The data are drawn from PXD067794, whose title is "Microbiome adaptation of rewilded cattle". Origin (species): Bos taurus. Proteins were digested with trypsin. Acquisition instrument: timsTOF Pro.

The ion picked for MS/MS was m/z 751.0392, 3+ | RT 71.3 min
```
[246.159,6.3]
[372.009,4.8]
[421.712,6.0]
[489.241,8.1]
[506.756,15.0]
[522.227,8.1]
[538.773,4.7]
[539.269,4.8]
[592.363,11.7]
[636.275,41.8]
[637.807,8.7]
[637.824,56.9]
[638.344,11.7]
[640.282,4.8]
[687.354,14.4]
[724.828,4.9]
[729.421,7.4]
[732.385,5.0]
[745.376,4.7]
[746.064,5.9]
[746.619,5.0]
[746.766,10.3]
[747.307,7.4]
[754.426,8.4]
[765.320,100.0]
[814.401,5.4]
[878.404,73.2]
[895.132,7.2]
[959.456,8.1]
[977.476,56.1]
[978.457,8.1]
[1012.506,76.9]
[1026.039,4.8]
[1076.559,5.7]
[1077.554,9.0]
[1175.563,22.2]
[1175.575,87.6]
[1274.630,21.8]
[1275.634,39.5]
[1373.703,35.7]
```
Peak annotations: 246.159: y2, 522.227: y4, 636.275: y5, 765.320: y6, 878.404: y7, 977.476: y8, 489.241: y8^2+, 1076.559: y9, 538.773: y9^2+, 754.426: b6, 1012.506: b8, 506.756: b8^2+, 1175.575: b9, 1274.630: b10, 637.824: b10^2+, 1373.703: b11, 687.354: b11^2+, 747.307: y6-H2O, 814.401: y7-CH4SO, 959.456: y8-H2O, 745.376: prec-NH3^3+
Top hit: [Gln->pyro-Glu]-QLRPLYEEYVVLENEM[Oxidation]AR (almost certain, 99%)
Error: -1.5 ppm; Explained intensity: 78%; Cleavages seen: 9 of 17; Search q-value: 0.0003; Species: Bos taurus; Measured neutral mass: 2250.096 Da; Order taken from the database: Q1-Y6, E15-M16, A17-R18